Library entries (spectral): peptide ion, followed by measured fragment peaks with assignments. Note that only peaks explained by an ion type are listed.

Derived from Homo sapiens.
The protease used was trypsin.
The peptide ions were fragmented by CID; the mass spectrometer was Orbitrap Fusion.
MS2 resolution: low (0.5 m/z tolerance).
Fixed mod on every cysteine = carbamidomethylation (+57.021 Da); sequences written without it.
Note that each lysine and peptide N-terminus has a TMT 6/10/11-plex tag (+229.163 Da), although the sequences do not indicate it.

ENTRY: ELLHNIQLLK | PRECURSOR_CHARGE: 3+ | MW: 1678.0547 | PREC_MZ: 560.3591
M/Z, relative abundance, annotation
361.74, 0.222, b4^2+
376.28, 0.965, y1
377.14, 0.115, y1 M+1
403.52, 0.076, y8^3+
418.89, 1.000, b5^2+
475.60, 0.763, b6^2+
489.41, 0.520, y2
539.49, 0.942, b7^2+
554.57, 0.226, p-H2O^3+
585.38, 0.102, b3
595.91, 0.573, b8^2+
602.42, 0.410, y3
603.25, 0.190, y3 M+1
652.49, 0.509, b9^2+
722.37, 0.128, b4
730.36, 0.446, y4
731.38, 0.097, y4 M+1
843.39, 0.105, y5
Estimated probability: 0.99

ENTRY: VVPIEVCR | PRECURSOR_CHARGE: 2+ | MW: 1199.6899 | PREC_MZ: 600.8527
M/Z, relative abundance, annotation
301.23, 0.240, a1
329.23, 0.483, b1
400.37, 0.108, a2
428.25, 0.654, b2
429.21, 0.115, b2 M+1
434.24, 0.428, y3
592.12, 1.000, p-H2O^2+
638.37, 0.119, b4
739.41, 0.105, a5
767.29, 0.513, b5
773.25, 0.983, y6
774.42, 0.202, y6 M+1
872.47, 0.645, y7
Estimated probability: 0.98

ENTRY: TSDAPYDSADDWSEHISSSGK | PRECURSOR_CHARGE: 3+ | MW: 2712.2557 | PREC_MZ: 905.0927
M/Z, relative abundance, annotation
376.24, 0.102, y1
433.29, 0.084, y2
472.91, 0.117, y7^2+
520.24, 0.133, y3
533.23, 0.287, b3
534.20, 0.089, b3 M+1
607.38, 0.178, y4
674.03, 0.225, y10^2+
694.30, 1.000, y5
695.45, 0.384, y5 M+1
731.72, 0.117, y11^2+
807.27, 0.364, y6
808.36, 0.173, y6 M+1
864.15, 0.072, b6
868.05, 0.338, y14^2+
925.32, 0.070, y15^2+
944.37, 0.199, y7
945.43, 0.146, y7 M+1
954.07, 0.813, b15^2+
979.20, 0.291, b7
980.22, 0.147, b7 M+1
1010.83, 0.383, b16^2+
1045.08, 0.105, b17-H2O^2+
1054.12, 0.078, b17^2+
1055.73, 0.105, y17^2+
1073.24, 0.091, y8
1091.40, 0.401, y18^2+
1252.22, 0.148, b10
1253.34, 0.091, b10 M+1
1367.42, 0.234, b11
1368.40, 0.210, b11 M+1
1769.77, 0.141, b14
1770.72, 0.146, b14 M+1
Estimated probability: 0.99

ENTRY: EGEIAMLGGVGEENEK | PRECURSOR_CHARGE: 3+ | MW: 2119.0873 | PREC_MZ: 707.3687
M/Z, relative abundance, annotation
376.36, 0.363, y1
467.91, 0.072, y6^2+
505.31, 0.193, y2
506.79, 0.095, b8-H2O^2+
515.96, 0.333, b8^2+
544.42, 0.914, b9^2+
545.91, 0.143, y8^2+
574.44, 0.165, y9^2+
593.98, 1.000, b10^2+
619.53, 0.443, y3
622.52, 0.383, b11^2+
658.42, 0.119, b4
729.30, 0.166, b5
748.29, 0.285, y4
749.31, 0.072, y4 M+1
860.45, 0.541, b6
863.94, 0.087, b15-H2O^2+
872.97, 0.585, b15^2+
877.22, 0.166, y5
917.25, 0.251, y6-NH3
934.22, 0.619, y6
935.40, 0.204, y6 M+1
973.27, 0.282, b7
974.23, 0.108, b7 M+1
1147.32, 0.073, y9
Estimated probability: 0.99

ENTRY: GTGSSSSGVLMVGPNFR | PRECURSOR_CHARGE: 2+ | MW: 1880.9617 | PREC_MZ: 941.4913
M/Z, relative abundance, annotation
590.21, 0.440, y5
689.24, 0.295, y6
706.22, 0.613, b6
793.13, 0.195, b7
820.26, 0.520, y7
822.28, 0.186, a8
850.33, 0.459, b8
932.30, 0.922, p-H2O^2+
949.33, 0.486, b9
1176.41, 0.230, y11
1193.31, 0.792, b11
1194.32, 0.290, b11 M+1
1263.44, 0.246, y12
1264.34, 0.177, y12 M+1
1292.44, 1.000, b12
1293.32, 0.219, b12 M+1
1349.53, 0.318, b13
1350.45, 0.371, y13
1437.62, 0.204, y14
1494.76, 0.338, y15
Estimated probability: 0.99